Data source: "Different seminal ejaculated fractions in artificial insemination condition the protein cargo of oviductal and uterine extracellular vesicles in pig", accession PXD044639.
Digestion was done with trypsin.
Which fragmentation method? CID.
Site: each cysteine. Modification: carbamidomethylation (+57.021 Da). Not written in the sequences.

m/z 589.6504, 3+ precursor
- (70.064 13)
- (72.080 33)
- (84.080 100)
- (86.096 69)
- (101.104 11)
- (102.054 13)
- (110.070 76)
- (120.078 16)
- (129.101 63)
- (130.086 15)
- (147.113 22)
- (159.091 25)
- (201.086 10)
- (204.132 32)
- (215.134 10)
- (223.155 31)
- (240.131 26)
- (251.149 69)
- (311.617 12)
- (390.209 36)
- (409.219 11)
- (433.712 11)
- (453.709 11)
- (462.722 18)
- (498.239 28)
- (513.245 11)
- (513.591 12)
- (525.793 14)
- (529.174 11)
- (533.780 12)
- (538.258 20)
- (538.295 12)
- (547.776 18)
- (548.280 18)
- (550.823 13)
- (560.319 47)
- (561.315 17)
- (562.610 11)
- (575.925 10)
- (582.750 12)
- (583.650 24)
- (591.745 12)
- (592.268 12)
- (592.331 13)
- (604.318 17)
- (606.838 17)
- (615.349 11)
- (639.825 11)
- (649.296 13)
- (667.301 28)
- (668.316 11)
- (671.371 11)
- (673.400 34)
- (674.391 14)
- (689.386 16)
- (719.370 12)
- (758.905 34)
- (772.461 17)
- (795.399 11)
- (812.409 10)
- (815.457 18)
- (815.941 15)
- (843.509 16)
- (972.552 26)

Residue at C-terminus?
Lysine, symbol K.

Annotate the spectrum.
147.11 is y1 +K, 204.13 is y2 +G, 390.21 is y3 +W, 560.32 is y5 +GL, 673.40 is y6 +L, 772.46 is y7 +V, 843.51 is y8 +A, 972.55 is y9 +E, 550.82 is y10^2 +K, 615.35 is y11^2 +E, 758.91 is y14^2 +SAE, 815.46 is y15^2 +L, 251.15 is b2 +HL, 409.22 is b4 +SA, 538.26 is b5 +E, 667.30 is b6 +E, 795.40 is b7 +K, 462.72 is b8^2 +E, 498.24 is b9^2 +A, 547.78 is b10^2 +V, 604.32 is b11^2 +L, 129.10 is y1-18, 130.09 is y1-17, 606.84 is y11-17^2, 649.30 is b6-18, 223.16 is a2, 583.65 is prec-18^3, 201.09 is internal-AE, 72.08 is Imm-V, 84.08 is Imm-K-17, 86.10 is Imm-L/I, 102.05 is Imm-E, 110.07 is Imm-H, 159.09 is Imm-W, 548.28 is b10^2+i

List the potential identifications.
- HLSAEEKEAVLGLWGK (99%)